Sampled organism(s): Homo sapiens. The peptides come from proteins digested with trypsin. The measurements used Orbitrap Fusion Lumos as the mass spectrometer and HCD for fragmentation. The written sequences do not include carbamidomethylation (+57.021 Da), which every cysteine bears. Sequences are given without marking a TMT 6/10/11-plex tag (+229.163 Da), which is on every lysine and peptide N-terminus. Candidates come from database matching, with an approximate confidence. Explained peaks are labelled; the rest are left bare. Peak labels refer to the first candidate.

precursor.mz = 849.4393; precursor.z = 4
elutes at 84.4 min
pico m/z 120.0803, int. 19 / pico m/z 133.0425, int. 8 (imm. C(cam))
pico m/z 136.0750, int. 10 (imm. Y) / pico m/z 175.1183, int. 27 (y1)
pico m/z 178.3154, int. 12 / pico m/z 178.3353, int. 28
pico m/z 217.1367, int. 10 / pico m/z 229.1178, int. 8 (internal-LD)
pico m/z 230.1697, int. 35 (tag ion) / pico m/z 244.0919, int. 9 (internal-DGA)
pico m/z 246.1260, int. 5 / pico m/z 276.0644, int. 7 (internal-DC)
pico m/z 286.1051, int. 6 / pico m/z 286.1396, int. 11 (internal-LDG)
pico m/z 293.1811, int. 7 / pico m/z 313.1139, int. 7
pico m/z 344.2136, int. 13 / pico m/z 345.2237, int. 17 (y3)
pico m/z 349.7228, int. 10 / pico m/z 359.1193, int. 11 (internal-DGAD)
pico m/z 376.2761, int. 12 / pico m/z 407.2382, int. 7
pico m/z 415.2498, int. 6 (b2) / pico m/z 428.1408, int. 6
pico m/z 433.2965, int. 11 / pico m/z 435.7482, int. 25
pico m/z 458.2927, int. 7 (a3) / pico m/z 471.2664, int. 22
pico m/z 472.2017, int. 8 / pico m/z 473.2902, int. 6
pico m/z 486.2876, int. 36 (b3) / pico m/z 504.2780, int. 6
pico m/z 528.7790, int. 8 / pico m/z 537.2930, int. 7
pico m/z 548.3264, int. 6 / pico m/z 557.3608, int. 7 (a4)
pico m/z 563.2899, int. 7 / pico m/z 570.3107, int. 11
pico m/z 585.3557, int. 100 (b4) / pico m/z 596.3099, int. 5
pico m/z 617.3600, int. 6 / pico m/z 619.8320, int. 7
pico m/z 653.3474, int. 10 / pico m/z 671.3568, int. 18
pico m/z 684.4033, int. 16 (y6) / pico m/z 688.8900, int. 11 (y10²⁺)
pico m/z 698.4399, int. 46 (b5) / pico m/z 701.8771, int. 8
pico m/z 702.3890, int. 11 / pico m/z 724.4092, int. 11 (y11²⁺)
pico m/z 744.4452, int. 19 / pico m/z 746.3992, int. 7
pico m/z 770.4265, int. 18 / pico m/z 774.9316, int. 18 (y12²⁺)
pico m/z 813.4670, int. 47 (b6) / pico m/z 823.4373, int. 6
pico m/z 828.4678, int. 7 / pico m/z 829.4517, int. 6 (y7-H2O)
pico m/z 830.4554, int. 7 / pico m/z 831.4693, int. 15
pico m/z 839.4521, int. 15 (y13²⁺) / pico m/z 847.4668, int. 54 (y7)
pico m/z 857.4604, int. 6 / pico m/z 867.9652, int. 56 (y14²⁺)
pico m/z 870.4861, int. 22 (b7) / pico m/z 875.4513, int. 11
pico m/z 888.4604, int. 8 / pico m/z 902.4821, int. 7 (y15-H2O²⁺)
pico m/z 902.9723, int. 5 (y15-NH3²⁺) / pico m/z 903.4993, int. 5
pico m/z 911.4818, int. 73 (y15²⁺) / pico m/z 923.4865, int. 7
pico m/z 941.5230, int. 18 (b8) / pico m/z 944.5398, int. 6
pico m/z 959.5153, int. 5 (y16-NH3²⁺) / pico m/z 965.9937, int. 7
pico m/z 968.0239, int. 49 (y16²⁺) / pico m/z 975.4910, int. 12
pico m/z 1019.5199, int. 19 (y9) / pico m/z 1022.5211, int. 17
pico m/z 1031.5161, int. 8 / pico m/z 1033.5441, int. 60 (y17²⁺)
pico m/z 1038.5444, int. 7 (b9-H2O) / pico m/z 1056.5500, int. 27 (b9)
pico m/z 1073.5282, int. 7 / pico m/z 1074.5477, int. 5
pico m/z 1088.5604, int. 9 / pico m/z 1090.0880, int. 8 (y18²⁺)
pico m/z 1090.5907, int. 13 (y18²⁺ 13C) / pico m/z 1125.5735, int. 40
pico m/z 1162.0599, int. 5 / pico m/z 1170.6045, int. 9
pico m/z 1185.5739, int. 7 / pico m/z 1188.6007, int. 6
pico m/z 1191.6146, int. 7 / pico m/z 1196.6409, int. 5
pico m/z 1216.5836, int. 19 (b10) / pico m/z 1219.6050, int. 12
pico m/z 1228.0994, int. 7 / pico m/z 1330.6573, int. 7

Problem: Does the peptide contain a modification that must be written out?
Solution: The answer is no.

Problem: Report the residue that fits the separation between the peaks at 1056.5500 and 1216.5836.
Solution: The spacing of 160.0336 matches cysteine (C) with carbamidomethylation, whose residue mass is 160.0306.

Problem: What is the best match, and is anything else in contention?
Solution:
* ANAVLDGADCIMLSGETAKGDYPLEAVR (confidence 98%)

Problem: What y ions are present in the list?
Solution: y1, y3, y6, y7, y9, y10, y11, y12, y13, y14, y15, y16, y17 and y18.